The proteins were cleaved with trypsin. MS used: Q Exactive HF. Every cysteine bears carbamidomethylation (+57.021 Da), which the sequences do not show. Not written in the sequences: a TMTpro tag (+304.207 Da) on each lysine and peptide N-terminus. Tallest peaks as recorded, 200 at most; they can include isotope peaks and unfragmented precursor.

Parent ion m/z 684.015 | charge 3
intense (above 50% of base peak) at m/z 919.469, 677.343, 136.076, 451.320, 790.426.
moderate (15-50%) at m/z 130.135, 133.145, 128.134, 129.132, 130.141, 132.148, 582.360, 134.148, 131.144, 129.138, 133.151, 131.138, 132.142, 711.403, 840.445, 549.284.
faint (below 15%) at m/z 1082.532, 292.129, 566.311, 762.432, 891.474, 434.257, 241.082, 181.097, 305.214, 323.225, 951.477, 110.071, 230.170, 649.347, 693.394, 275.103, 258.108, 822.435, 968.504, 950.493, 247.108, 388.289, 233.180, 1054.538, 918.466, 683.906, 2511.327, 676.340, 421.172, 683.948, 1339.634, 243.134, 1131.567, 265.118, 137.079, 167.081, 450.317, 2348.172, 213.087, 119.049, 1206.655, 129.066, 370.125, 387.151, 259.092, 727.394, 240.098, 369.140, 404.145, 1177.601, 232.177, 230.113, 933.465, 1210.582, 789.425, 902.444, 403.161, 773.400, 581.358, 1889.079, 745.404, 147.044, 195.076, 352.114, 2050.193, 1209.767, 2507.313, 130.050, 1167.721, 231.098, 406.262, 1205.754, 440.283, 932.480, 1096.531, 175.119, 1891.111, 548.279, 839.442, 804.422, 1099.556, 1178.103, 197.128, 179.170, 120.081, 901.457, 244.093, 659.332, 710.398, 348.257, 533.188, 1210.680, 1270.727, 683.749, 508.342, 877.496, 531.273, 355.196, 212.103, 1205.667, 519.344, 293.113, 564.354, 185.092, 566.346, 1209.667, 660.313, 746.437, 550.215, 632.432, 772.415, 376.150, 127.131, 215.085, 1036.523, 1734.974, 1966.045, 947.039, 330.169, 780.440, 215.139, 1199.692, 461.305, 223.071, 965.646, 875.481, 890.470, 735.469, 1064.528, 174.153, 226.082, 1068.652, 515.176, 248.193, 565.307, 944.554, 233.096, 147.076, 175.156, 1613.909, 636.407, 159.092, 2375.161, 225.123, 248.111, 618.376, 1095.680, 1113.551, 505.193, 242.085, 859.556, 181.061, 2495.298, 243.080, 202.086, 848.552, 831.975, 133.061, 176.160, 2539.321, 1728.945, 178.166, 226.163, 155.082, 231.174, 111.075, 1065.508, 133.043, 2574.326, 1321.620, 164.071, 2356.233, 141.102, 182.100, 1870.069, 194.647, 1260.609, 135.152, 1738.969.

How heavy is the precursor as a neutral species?
Neutral mass: 2049.023 Da; formula: (m/z − 1.00728) × 3.

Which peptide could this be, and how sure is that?
EDQLEYQEEMK, 99%

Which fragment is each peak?
919.469 -> b5; 677.343 -> b3; 136.076 -> immonium Y; 451.320 -> y1; 790.426 -> b4; 130.135 -> reporter ion; 133.145 -> reporter ion; 128.134 -> reporter ion; 129.132 -> reporter ion; 130.141 -> reporter ion; 132.148 -> reporter ion; 582.360 -> y2; 134.148 -> reporter ion; 131.144 -> reporter ion; 129.138 -> reporter ion; 133.151 -> reporter ion; 131.138 -> reporter ion; 132.142 -> reporter ion; 711.403 -> y3; 840.445 -> y4; 549.284 -> b2; 1082.532 -> b6; 292.129 -> int YQ; 762.432 -> a4; 891.474 -> a5; 434.257 -> b1; 241.082 -> int EE-H2O; 305.214 -> intact tag; 951.477 -> y5-NH3; 649.347 -> a3; 693.394 -> y3-H2O; 275.103 -> int EY-H2O; 258.108 -> int QE; 822.435 -> y4-H2O; 968.504 -> y5; 950.493 -> y5-H2O; 1054.538 -> a6; 421.172 -> int EYQ; 1339.634 -> b8; 243.134 -> int LE; 1131.567 -> y6; 265.118 -> int EY-CO; 137.079 -> immonium Y M+1; 387.151 -> int QEE; 259.092 -> int EE; 240.098 -> int QE-H2O; 369.140 -> int QEE-H2O; 230.113 -> int QE-CO; 1210.582 -> b7; 902.444 -> b5-NH3; 403.161 -> int EYQ-H2O; 773.400 -> b4-NH3; 231.098 -> int EE-CO; 406.262 -> a1; 901.457 -> b5-H2O; 244.093 -> int DQ; 659.332 -> b3-H2O; 531.273 -> b2-H2O; 293.113 -> int EY; 564.354 -> y2-H2O; 660.313 -> b3-NH3; 550.215 -> int EYQE; 772.415 -> b4-H2O; 127.131 -> reporter ion; 215.139 -> int LE-CO; 1064.528 -> b6-H2O; 225.123 -> int LE-H2O; 1113.551 -> y6-H2O; 242.085 -> int EE-H2O M+1; 226.163 -> y1++; 1065.508 -> b6-NH3; 1321.620 -> b8-H2O; 1260.609 -> y7; 135.152 -> reporter ion

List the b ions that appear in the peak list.
b1, b2, b3, b4, b5, b6, b7 and b8.